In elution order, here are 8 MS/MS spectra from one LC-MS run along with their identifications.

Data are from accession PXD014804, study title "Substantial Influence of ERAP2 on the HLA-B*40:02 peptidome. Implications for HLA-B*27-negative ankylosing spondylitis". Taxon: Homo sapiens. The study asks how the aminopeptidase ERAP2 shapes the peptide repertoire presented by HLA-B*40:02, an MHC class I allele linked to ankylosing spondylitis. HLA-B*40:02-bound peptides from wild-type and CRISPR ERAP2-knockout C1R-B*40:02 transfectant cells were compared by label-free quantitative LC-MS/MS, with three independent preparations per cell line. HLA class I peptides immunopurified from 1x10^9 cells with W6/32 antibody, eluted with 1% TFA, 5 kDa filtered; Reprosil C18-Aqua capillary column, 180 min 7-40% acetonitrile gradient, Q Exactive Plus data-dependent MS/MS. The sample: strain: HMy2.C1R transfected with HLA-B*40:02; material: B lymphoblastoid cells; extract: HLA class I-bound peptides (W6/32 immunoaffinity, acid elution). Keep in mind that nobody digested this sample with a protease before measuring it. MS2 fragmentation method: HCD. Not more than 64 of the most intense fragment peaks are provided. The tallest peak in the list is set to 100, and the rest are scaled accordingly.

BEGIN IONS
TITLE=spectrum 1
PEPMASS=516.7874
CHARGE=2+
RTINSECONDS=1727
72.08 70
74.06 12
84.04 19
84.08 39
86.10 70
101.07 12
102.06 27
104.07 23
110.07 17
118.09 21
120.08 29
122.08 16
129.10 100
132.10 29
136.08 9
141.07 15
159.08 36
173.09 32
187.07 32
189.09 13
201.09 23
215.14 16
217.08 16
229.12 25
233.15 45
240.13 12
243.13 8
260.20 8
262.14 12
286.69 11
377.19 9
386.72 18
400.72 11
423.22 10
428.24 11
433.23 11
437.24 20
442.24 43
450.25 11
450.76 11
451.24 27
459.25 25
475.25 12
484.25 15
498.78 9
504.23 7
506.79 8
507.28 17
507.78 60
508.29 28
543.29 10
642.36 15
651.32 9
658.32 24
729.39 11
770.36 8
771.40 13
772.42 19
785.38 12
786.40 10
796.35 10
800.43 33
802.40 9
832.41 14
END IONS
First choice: REKEVSATL
Confidence in the match: very strong, 98%
Next best: none found
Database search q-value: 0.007
Marked peaks: 132.10 [y1]; 233.15 [y2]; 543.29 [b4]; 729.39 [b6]; 800.43 [b7]; 400.72 [b7++]; 451.24 [b8++]; 215.14 [y2-H2O]; 442.24 [b8-H2O++]; 507.78 [precursor-H2O++]; 72.08 [V immonium]; 74.06 [T immonium]; 84.04 [E-H2O immonium]; 84.08 [K-NH3 immonium]; 86.10 [L/I immonium]; 102.06 [E immonium]

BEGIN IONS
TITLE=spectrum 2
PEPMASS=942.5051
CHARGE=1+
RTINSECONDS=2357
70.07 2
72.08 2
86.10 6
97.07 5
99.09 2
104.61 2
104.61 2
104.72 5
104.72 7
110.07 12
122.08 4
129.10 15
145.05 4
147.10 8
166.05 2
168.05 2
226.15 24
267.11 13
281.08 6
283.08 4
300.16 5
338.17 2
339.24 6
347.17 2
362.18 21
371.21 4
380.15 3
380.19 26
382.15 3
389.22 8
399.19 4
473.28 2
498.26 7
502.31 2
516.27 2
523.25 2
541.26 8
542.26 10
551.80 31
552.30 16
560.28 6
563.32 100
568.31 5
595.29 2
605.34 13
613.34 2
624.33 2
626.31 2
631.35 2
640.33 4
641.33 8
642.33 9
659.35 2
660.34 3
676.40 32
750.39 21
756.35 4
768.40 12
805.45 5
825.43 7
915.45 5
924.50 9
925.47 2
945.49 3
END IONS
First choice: HELPKYGV
Confidence in the match: very strong, 99%
Next best: none found
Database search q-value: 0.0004
Marked peaks: 338.17 [y3]; 563.32 [y5]; 676.40 [y6]; 805.45 [y7]; 267.11 [b2]; 380.19 [b3]; 605.34 [b5]; 768.40 [b6]; 825.43 [b7]; 750.39 [b6-H2O]; 924.50 [precursor-H2O]; 925.47 [precursor-NH3]; 226.15 [internal PK]; 339.24 [internal LPK]; 389.22 [internal PKY]; 502.31 [internal LPKY]; 70.07 [P immonium]; 72.08 [V immonium]; 86.10 [L/I immonium]; 110.07 [H immonium]

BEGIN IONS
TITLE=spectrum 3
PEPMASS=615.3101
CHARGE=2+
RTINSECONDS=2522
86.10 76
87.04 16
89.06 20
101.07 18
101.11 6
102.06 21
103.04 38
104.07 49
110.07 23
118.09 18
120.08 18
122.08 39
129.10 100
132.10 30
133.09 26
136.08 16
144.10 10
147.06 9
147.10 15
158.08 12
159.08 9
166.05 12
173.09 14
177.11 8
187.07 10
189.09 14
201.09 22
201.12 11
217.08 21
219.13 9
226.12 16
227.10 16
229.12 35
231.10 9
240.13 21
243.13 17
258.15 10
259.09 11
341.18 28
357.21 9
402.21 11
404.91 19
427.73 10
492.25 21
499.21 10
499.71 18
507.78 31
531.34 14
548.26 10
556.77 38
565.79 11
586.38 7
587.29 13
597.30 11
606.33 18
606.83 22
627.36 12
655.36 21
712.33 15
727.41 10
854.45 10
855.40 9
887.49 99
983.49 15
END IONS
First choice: KEFLHAQEEV
Confidence in the match: very strong, 99%
Next best: none found
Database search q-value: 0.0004
Marked peaks: 118.09 [y1]; 712.33 [y6]; 258.15 [b2]; 655.36 [b5]; 854.45 [b7]; 427.73 [b7++]; 983.49 [b8]; 492.25 [b8++]; 556.77 [b9++]; 229.12 [y2-H2O]; 240.13 [b2-H2O]; 548.26 [b9-NH3++]; 101.11 [a1]; 627.36 [a5]; 86.10 [L/I immonium]; 101.07 [Q immonium]; 102.06 [E immonium]; 110.07 [H immonium]; 120.08 [F immonium]

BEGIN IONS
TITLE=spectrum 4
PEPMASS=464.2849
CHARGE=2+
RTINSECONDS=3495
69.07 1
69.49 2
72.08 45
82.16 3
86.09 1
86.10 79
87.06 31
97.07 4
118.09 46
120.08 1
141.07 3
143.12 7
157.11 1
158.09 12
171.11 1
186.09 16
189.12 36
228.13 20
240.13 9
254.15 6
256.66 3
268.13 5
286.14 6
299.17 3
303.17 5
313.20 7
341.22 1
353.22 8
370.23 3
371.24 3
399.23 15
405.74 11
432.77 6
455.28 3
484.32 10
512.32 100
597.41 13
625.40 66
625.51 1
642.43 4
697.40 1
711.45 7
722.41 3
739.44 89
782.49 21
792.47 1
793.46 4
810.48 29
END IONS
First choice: REIIINAV
Confidence in the match: very strong, 99%
Next best: none found
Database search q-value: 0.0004
Marked peaks: 118.09 [y1]; 189.12 [y2]; 303.17 [y3]; 399.23 [b3]; 512.32 [b4]; 256.66 [b4++]; 625.40 [b5]; 313.20 [b5++]; 739.44 [b6]; 370.23 [b6++]; 810.48 [b7]; 405.74 [b7++]; 171.11 [y2-H2O]; 286.14 [y3-NH3]; 722.41 [b6-NH3]; 792.47 [b7-H2O]; 793.46 [b7-NH3]; 371.24 [a3]; 484.32 [a4]; 597.41 [a5]; 711.45 [a6]; 782.49 [a7]; 455.28 [precursor-H2O++]; 158.09 [internal NA-CO]; 186.09 [internal NA]; 228.13 [internal IN]; 299.17 [internal INA]; 341.22 [internal IIN]; 72.08 [V immonium]; 86.10 [L/I immonium]; 87.06 [N immonium]

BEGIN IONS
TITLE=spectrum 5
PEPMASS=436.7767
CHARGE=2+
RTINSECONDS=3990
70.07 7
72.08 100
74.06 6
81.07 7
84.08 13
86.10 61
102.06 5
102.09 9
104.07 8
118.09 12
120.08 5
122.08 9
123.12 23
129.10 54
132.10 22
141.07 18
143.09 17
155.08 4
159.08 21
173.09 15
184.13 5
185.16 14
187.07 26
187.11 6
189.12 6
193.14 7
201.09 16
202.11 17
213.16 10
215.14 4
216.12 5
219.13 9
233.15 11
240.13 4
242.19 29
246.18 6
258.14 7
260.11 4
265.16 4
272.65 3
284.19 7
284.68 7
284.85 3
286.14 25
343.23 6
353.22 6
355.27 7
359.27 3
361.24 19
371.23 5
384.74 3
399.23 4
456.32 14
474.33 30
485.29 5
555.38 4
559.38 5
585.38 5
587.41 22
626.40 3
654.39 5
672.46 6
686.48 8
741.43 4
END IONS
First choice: ADVILKTL
Confidence in the match: very strong, 99%
Next best: none found
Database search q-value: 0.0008
Marked peaks: 132.10 [y1]; 233.15 [y2]; 361.24 [y3]; 474.33 [y4]; 587.41 [y5]; 686.48 [y6]; 187.07 [b2]; 286.14 [b3]; 399.23 [b4]; 371.23 [b7++]; 215.14 [y2-H2O]; 343.23 [y3-H2O]; 456.32 [y4-H2O]; 159.08 [a2]; 258.14 [a3]; 185.16 [internal VI-CO]; 213.16 [internal VI]; 242.19 [internal LK]; 355.27 [internal ILK]; 72.08 [V immonium]; 74.06 [T immonium]; 84.08 [K-NH3 immonium]; 86.10 [L/I immonium]

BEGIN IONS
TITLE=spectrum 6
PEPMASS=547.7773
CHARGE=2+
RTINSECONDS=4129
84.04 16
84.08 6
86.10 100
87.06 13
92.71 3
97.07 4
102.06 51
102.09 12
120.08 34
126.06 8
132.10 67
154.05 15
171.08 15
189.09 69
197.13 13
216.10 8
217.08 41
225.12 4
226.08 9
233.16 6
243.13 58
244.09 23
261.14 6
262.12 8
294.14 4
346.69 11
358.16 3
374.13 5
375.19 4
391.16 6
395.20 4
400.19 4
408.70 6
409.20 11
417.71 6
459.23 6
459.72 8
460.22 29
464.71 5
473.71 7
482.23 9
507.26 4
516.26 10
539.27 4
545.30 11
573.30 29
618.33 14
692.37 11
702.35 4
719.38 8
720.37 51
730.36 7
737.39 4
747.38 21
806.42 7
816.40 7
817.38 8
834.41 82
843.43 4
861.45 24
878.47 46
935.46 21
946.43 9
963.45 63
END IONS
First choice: SESRIFNEL
Confidence in the match: very strong, 99%
Next best: none found
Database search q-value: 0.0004
Marked peaks: 132.10 [y1]; 261.14 [y2]; 375.19 [y3]; 878.47 [y7]; 217.08 [b2]; 460.22 [b4]; 573.30 [b5]; 720.37 [b6]; 834.41 [b7]; 417.71 [b7++]; 963.45 [b8]; 482.23 [b8++]; 243.13 [y2-H2O]; 358.16 [y3-NH3]; 861.45 [y7-NH3]; 816.40 [b7-H2O]; 817.38 [b7-NH3]; 408.70 [b7-H2O++]; 409.20 [b7-NH3++]; 946.43 [b8-NH3]; 473.71 [b8-NH3++]; 189.09 [a2]; 545.30 [a5]; 692.37 [a6]; 806.42 [a7]; 935.46 [a8]; 539.27 [precursor-NH3++]; 216.10 [internal NE-CO]; 226.08 [internal NE-H2O]; 244.09 [internal NE]; 262.12 [internal FN]; 391.16 [internal FNE]; 84.04 [E-H2O immonium]; 86.10 [L/I immonium]; 87.06 [N immonium]; 102.06 [E immonium]; 120.08 [F immonium]

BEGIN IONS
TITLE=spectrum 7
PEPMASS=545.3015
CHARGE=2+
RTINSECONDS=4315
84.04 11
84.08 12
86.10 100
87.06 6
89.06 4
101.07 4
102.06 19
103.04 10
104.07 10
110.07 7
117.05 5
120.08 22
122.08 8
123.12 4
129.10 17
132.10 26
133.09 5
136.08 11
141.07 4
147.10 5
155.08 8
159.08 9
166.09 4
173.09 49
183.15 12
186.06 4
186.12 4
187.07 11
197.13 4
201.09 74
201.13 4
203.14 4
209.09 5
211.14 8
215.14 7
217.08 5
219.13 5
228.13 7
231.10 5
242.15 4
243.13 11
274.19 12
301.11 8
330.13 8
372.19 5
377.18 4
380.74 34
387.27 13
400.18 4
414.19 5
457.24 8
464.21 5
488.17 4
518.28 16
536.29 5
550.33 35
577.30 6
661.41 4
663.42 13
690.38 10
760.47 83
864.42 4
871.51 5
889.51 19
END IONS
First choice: AEEPIYIRV
Confidence in the match: very strong, 99%
Next best: none found
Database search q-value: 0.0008
Marked peaks: 274.19 [y2]; 387.27 [y3]; 550.33 [y4]; 663.42 [y5]; 760.47 [y6]; 380.74 [y6++]; 889.51 [y7]; 201.09 [b2]; 330.13 [b3]; 871.51 [y7-H2O]; 173.09 [a2]; 536.29 [precursor-H2O++]; 183.15 [internal PI-CO]; 211.14 [internal PI]; 84.04 [E-H2O immonium]; 86.10 [L/I immonium]; 102.06 [E immonium]; 136.08 [Y immonium]

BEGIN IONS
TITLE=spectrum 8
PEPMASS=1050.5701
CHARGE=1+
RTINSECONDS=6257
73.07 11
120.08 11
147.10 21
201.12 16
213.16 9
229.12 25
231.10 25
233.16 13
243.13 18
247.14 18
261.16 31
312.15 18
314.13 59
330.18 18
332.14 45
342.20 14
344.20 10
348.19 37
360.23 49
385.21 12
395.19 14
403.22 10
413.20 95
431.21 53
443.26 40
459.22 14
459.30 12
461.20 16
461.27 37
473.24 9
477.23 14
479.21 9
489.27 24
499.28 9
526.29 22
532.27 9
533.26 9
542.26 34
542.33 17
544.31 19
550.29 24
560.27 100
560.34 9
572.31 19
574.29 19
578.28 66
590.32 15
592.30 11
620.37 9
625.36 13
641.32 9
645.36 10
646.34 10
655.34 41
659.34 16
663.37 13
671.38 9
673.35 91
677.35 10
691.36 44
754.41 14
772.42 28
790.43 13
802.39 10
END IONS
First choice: TETVFIVEI
Confidence in the match: very strong, 99%
Next best: none found
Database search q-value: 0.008
Marked peaks: 620.37 [y5]; 231.10 [b2]; 332.14 [b3]; 431.21 [b4]; 578.28 [b5]; 691.36 [b6]; 790.43 [b7]; 243.13 [y2-H2O]; 342.20 [y3-H2O]; 413.20 [b4-H2O]; 560.27 [b5-H2O]; 673.35 [b6-H2O]; 772.42 [b7-H2O]; 403.22 [a4]; 550.29 [a5]; 663.37 [a6]; 330.18 [internal TVF-H2O]; 348.19 [internal TVF]; 360.23 [internal VFI]; 459.30 [internal VFIV]; 461.27 [internal TVFI]; 477.23 [internal ETVF]; 489.27 [internal FIVE]; 120.08 [F immonium]